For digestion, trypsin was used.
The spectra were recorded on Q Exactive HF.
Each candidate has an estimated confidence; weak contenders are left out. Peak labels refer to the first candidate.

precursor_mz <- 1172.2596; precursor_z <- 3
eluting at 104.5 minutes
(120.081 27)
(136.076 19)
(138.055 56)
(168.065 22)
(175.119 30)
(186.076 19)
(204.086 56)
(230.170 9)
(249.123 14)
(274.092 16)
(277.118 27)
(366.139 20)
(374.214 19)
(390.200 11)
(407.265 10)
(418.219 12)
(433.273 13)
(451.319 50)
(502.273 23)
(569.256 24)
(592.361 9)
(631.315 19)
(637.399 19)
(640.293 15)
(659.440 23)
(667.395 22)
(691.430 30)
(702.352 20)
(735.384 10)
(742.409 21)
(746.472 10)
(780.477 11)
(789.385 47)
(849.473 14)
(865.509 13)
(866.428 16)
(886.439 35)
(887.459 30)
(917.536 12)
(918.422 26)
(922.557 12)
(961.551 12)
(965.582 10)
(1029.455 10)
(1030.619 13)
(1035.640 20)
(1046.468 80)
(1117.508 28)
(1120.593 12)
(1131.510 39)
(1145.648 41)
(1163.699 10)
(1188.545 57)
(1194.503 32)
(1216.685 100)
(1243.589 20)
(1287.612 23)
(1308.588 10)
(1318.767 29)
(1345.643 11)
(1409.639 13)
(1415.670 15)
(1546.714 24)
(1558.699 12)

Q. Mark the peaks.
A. 175.12 (y1); 418.22 (y3); 789.39 (y6); 886.44 (y7); 1046.47 (y8); 1117.51 (y9); 1188.55 (y10); 1287.61 (y11); 1415.67 (y12); 1546.71 (y13); 433.27 (b1); 659.44 (b3); 746.47 (b4); 917.54 (b6); 1030.62 (b7); 1145.65 (b8); 1216.69 (b9); 569.26 (PEGGLD internal)

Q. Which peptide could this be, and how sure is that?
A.
1) [+304.2071]-QLISGNLDAPEGGLDAIMQVAAC[+57.0215]PEEIGWR (confidence 0.99)

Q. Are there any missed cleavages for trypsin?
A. Count: 0.

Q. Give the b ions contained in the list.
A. b1, b3, b4, b6, b7, b8 and b9.

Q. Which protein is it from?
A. Integrin beta (Itgb2, A0A9K3Y824), residues 224 to 253.

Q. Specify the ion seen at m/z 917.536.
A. The ion at m/z 917.536 is b6, corresponding to the first 6 residues (QLISGN), charge 1+.